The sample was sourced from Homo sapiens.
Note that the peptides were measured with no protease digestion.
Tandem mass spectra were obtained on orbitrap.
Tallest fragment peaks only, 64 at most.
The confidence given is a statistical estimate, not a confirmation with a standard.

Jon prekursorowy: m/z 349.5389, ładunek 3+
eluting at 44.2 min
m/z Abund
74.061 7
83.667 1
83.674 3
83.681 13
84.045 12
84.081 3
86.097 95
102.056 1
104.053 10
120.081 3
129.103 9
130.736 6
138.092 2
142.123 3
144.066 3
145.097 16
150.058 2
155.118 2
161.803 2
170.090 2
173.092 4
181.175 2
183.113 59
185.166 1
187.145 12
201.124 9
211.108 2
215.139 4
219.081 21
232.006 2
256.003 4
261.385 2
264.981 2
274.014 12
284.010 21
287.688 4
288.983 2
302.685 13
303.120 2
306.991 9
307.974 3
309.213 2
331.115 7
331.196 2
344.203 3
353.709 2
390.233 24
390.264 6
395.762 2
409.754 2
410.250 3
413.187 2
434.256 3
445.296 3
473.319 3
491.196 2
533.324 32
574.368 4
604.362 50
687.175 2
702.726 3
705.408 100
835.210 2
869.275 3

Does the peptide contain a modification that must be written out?
Negative.

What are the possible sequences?
EVITAVRKM
Confidence: firm
Not ruled out: none

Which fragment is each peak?
150.058 (y1 +M) | 434.256 (y3 +RK) | 533.324 (y4 +V) | 604.362 (y5 +A) | 302.685 (y5^2) | 705.408 (y6 +T) | 409.754 (y7^2 +I) | 344.203 (y6-H2O^2) | 211.108 (b2-H2O) | 102.056 (a1) | 201.124 (a2) | 145.097 (internal TA-CO) | 173.092 (internal TA) | 187.145 (internal IT-CO) | 215.139 (internal IT) | 74.061 (imm T) | 84.045 (imm E-H2O) | 84.081 (imm K-NH3) | 86.097 (imm L/I) | 104.053 (imm M)

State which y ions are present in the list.
y1, y3, y4, y5, y6 and y7.

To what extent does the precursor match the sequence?
The theoretical m/z is 349.5391, which gives an error of -0.5 ppm.